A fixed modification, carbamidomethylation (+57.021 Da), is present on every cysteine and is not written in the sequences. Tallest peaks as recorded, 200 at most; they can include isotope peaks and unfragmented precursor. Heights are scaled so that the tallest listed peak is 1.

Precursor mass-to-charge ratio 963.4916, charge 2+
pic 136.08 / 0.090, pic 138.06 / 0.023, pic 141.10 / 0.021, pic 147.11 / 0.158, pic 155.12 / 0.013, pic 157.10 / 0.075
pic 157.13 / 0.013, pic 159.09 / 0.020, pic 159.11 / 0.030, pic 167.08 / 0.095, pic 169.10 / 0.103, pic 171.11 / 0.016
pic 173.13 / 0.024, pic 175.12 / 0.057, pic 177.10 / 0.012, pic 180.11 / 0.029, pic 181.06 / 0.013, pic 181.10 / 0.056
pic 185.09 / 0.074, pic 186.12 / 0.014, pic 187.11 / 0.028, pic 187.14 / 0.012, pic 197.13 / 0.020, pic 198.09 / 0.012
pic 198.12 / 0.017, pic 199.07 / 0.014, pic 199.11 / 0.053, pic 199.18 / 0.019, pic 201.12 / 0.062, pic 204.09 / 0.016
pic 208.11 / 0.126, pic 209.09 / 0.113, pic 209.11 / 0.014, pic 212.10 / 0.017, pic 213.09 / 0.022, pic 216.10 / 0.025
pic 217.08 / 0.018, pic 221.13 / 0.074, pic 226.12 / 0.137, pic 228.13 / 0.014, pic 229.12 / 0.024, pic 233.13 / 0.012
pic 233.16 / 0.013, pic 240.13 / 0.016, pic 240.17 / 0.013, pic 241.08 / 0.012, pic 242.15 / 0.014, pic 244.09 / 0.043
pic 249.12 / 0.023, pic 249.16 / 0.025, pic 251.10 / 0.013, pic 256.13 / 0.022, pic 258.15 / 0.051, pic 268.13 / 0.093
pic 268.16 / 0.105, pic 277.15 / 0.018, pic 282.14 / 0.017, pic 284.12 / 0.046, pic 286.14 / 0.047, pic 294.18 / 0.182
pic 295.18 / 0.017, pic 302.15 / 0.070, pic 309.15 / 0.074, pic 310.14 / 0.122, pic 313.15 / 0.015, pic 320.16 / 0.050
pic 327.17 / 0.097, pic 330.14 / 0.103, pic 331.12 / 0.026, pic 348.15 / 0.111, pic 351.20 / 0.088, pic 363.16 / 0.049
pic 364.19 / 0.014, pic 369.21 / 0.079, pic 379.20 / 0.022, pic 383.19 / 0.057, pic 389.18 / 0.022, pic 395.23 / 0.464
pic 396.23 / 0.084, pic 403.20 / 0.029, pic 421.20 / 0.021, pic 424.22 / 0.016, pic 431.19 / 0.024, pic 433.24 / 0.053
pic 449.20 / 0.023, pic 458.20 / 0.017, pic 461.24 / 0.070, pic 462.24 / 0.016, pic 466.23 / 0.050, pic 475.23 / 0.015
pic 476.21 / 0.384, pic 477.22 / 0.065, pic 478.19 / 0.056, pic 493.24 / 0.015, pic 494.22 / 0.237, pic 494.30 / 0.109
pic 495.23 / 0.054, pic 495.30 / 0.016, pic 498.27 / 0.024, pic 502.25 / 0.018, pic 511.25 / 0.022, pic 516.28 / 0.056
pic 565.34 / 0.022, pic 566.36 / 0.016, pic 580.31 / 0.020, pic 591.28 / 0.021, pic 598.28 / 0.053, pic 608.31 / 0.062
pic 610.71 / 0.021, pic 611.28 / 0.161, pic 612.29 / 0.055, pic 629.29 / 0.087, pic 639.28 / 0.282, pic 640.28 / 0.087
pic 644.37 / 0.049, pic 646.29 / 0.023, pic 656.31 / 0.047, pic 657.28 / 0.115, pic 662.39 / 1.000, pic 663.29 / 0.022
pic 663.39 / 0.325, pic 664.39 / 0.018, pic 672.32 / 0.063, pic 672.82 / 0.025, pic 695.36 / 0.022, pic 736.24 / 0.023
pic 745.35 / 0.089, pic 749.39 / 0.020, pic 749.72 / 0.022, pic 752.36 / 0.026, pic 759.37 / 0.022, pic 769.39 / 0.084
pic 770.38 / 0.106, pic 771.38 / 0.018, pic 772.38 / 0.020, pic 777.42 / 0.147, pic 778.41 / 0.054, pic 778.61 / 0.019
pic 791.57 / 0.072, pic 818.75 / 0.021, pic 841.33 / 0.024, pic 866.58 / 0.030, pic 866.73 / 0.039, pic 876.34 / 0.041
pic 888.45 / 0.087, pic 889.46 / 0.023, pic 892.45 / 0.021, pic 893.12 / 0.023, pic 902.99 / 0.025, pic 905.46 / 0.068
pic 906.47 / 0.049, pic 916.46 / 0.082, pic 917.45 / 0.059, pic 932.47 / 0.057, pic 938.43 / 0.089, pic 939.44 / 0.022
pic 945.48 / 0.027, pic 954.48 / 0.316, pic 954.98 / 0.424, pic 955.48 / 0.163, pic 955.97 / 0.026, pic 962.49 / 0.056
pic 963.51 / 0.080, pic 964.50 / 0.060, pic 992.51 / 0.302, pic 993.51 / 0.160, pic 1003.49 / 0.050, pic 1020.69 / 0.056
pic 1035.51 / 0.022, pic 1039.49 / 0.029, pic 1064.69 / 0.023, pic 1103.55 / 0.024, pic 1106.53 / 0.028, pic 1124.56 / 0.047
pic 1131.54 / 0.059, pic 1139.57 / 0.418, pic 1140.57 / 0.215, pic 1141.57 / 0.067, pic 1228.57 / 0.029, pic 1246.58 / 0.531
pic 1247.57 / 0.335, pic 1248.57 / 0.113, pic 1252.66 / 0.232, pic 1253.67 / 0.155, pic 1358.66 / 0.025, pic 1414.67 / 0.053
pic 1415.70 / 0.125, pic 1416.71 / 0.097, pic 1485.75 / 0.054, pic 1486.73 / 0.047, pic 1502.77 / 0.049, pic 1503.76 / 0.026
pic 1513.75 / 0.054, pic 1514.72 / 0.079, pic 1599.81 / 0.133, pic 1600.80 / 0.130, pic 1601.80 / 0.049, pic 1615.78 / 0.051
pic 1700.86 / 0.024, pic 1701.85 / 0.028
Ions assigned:
y1: 147.11
y2: 294.18
y3: 395.23
y4: 494.30
y5: 565.34
y6: 662.39
y7: 777.42
y8: 905.46
y9: 992.51
y10: 1139.57
y11: 1252.66
y12: 1415.70
y13: 1502.77
y14: 1599.81
y15: 1700.86
b2: 226.12
b3: 327.17
b4: 424.22
b5: 511.25
y2-NH3: 277.15
y6-H2O: 644.37
y8-NH3: 888.45
b2-H2O: 208.11
b2-NH3: 209.09
b3-H2O: 309.15
b3-NH3: 310.14
b5-H2O: 493.24
b5-NH3: 494.22
b6-H2O: 656.31
b6-NH3: 657.28
b7-H2O: 769.39
b7-NH3: 770.38
b8-H2O: 916.46
b9-H2O: 1003.49
b10-H2O: 1131.54
b11-H2O: 1246.58
b13-H2O: 1414.67
b14-H2O: 1513.75
b14-NH3: 1514.72
b15-NH3: 1615.78
a2: 198.12
precursor-H2O 2+: 954.48
precursor-NH3 2+: 954.98
int. PA-CO: 141.10
int. PS-CO: 157.10
int. PS-H2O: 167.08
int. PA: 169.10
int. AV: 171.11
int. VT-CO: 173.13
int. PT-H2O: 181.10
int. PS: 185.09
int. SQ-H2O: 198.09
int. PT: 199.11
int. VT: 201.12
int. DP: 213.09
int. SQ: 216.10
int. TF-CO: 221.13
int. QD: 244.09
int. TF: 249.12
int. SY: 251.10
int. TPS-H2O: 268.13
int. PAV: 268.16
int. DPA: 284.12
int. TPS: 286.14
int. PSY-H2O: 330.14
int. SQD: 331.12
int. PSY: 348.15
int. FSQ: 363.16
int. SYL: 364.19
int. PAVT: 369.21
int. PTPS: 383.19
int. TPSY: 449.20
int. PSYL: 461.24
int. FSQD: 478.19
int. PAVTF: 516.28
int. PSYLF: 608.31
Imm-Y: 136.08
b2-H2O iso1: 209.11
y2 iso1: 295.18
y3 iso1: 396.23
int. PSYL iso1: 462.24
b5-NH3 iso1: 495.23
y4 iso1: 495.30
y6 iso1: 663.39
y6 iso2: 664.39
b7-NH3 iso1: 771.38
y7 iso1: 778.41
y8-NH3 iso1: 889.46
y8 iso1: 906.47
precursor-NH3 2+ iso1: 955.48
precursor-NH3 2+ iso2: 955.97
y9 iso1: 993.51
y10 iso1: 1140.57
y10 iso2: 1141.57
b11-H2O iso1: 1247.57
b11-H2O iso2: 1248.57
y11 iso1: 1253.67
y12 iso1: 1416.71
y13 iso1: 1503.76
y15 iso1: 1701.85
Possible identities:
- QPTPSYLFSQDPAVTFK (99%)
Chemical formula: C90H132N20O27
Calculated monoisotopic mass: 1924.9571 Da
Precursor error: +6.0 ppm
Explained intensity: 72%
Cleavages seen: 15 of 16
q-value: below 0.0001
Protein: Histone-lysine N-methyltransferase SETD1B (SETD1B, Q9UPS6)
Measured neutral mass: 1924.969 Da

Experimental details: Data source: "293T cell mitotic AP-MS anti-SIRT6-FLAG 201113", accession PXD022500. The biological material was derived from Homo sapiens. Protein digestion was performed with trypsin. For these measurements the instrument was Q Exactive HF and fragmentation was done by HCD.